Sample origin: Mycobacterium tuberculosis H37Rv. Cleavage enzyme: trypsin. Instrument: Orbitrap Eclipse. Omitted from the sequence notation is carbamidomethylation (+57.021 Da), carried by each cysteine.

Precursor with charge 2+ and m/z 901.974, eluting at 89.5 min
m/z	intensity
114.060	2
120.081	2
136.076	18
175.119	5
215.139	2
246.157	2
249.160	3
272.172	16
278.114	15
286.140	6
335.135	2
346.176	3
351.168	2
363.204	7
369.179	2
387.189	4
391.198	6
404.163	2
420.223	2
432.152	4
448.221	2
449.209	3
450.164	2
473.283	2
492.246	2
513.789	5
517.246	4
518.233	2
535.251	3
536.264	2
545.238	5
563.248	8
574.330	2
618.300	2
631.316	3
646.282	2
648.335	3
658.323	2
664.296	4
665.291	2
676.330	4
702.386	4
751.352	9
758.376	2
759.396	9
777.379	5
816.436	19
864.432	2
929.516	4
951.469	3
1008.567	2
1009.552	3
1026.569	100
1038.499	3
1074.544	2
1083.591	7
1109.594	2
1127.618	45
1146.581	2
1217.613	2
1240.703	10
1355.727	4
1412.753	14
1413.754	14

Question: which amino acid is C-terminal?
Arginine, R.

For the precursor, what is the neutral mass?
1801.933 Da, which is the difference m/z − 1.00728 multiplied by 2.

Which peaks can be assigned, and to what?
m/z 175.119: y(1) +R
m/z 246.157: y(2) +A
m/z 473.283: y(5) +GGI
m/z 574.330: y(6) +T
m/z 702.386: y(8) +GA
m/z 816.436: y(10) +GG
m/z 929.516: y(11) +L
m/z 1026.569: y(12) +P
m/z 513.789: y(12)(2+)
m/z 1127.618: y(13) +T
m/z 1240.703: y(14) +I
m/z 1355.727: y(15) +D
m/z 1412.753: y(16) +G
m/z 278.114: b(3) +GGY
m/z 391.198: b(4) +I
m/z 448.221: b(5) +G
m/z 563.248: b(6) +D
m/z 676.330: b(7) +I
m/z 777.379: b(8) +T
m/z 1008.567: y(12)-H2O
m/z 1009.552: y(12)-NH3
m/z 545.238: b(6)-H2O
m/z 658.323: b(7)-H2O
m/z 363.204: a(4)
m/z 420.223: a(5)
m/z 535.251: a(6)
m/z 648.335: a(7)
m/z 215.139: int IT
m/z 286.140: int IGD
m/z 387.189: int GDIT
m/z 136.076: immonium Y
m/z 1413.754: y(16) iso1

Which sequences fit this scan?
GGYIGDITPLGGGATGGIAR 99%

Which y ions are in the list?
y1, y2, y5, y6, y8, y10, y11, y12, y13, y14, y15 and y16.

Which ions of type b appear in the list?
b3, b4, b5, b6, b7 and b8.

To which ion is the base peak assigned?
The peak at m/z 1026.569 is y(12): the last 12 residues (PLGGGATGGIAR), charge 1+.

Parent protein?
PPE family protein PPE32 (PPE32, P9WI05), residues 298 to 317.